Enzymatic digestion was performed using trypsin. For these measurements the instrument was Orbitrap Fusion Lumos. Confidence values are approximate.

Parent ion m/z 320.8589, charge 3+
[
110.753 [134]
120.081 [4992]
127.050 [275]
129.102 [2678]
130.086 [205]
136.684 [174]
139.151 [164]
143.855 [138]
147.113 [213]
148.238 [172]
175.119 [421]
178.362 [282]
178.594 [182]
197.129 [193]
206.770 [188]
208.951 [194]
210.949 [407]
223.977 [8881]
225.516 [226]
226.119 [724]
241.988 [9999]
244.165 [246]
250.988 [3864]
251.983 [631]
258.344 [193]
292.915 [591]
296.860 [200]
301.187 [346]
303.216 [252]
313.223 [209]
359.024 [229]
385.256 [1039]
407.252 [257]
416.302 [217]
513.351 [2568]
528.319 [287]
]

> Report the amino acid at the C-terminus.
K, lysine.

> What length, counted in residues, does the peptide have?
The peptide has 8 residues.

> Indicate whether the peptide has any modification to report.
None.

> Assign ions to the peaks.
immonium F = 120.081 | y1-18 = 129.102 | y4 = 513.351 | y7(2+) = 407.252 | y2 = 303.216 | y3 = 416.302 | y1 = 147.113 | y1-17 = 130.086

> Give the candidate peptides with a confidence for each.
FGDKPLRK - very strong, 99%

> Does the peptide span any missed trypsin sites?
The peptide has 1, after R7.

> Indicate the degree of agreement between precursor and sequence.
Calculation gives m/z 320.8590, hence an error of -0.4 ppm.

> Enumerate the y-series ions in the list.
y1, y2, y3, y4 and y7.